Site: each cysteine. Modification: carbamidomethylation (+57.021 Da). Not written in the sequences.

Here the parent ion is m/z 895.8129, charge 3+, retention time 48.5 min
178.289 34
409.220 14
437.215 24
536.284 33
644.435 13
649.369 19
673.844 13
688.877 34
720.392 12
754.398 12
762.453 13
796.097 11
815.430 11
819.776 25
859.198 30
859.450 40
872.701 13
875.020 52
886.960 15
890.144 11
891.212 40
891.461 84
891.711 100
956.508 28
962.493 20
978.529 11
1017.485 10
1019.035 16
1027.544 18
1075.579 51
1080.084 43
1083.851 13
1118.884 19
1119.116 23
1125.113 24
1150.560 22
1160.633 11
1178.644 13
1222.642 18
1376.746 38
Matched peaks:
* 409.22 = a(4)
* 437.22 = b(4)
* 536.28 = b(5)
* 644.44 = y(6)
* 649.37 = b(6)
* 688.88 = y(13)^2
* 754.40 = y(14)^2
* 762.45 = b(7)
* 796.10 = y(22)^3
* 819.78 = y(23)^3
* 890.14 = precursor-NH3^3
* 962.49 = y(18)^2
* 978.53 = b(9)
* 1019.04 = y(19)^2
* 1075.58 = y(20)^2
* 1125.11 = y(21)^2
* 1160.63 = b(11)-H2O
* 1178.64 = b(11)
* 1376.75 = y(13)
Interpretation: LDAHVLITDLSMPGDKYGDGITLIK
Posterior probability: 0.90
PTMs: none; Molecular formula: C120H197N29O38S; Calculated monoisotopic mass: 2684.4095 Da; Error: +2.7 ppm; Backbone bonds with an ion: 10 of 24; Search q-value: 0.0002; Protein match: Transcriptional regulatory protein RcsB (rcsB, P69409); Protein's organism: Escherichia coli; Measured neutral mass: 2684.417 Da; Stretches of unproven order: L1-D2, T8-D9, L10-S11, P13-D19, G20-K25

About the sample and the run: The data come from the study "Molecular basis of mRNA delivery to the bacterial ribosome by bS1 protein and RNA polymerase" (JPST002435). Sample: Escherichia coli. Sample details: fraction: peptide SEC fraction 6. Enzyme: trypsin. Mass spectrometer: Orbitrap Fusion Lumos. Fragmentation method: HCD.